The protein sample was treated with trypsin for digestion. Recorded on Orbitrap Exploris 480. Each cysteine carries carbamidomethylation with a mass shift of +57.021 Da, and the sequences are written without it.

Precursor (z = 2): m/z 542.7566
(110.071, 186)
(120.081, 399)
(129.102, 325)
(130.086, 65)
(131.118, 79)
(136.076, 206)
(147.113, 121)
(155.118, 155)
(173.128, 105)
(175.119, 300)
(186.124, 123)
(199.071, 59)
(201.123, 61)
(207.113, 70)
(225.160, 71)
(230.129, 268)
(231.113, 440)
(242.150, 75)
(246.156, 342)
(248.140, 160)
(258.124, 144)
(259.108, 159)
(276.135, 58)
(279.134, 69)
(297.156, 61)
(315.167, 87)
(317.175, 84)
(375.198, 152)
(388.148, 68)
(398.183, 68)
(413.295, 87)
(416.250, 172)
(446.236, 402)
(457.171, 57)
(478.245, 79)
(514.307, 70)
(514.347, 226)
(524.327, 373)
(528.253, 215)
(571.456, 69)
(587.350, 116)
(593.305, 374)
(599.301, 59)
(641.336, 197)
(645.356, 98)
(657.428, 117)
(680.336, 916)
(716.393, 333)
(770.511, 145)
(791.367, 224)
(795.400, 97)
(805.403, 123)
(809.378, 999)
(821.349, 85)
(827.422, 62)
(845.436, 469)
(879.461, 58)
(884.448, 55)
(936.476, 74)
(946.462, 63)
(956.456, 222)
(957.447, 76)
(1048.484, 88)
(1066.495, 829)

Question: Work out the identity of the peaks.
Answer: y1 +R (175.119) | y2 +A (246.156) | y3 +E (375.198) | y4 +A (446.236) | y5 +F (593.305) | y5 2+ (297.156) | y6 +S (680.336) | y7 +E (809.378) | y8 +F (956.456) | b2 +QF (276.135) | y7-H2O (791.367) | b2-H2O (258.124) | b2-NH3 (259.108) | b3-NH3 (388.148) | b7-H2O (821.349) | a2 (248.140) | immonium F (120.081)

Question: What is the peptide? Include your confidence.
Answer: QFESFAEAR
Confidence: 99%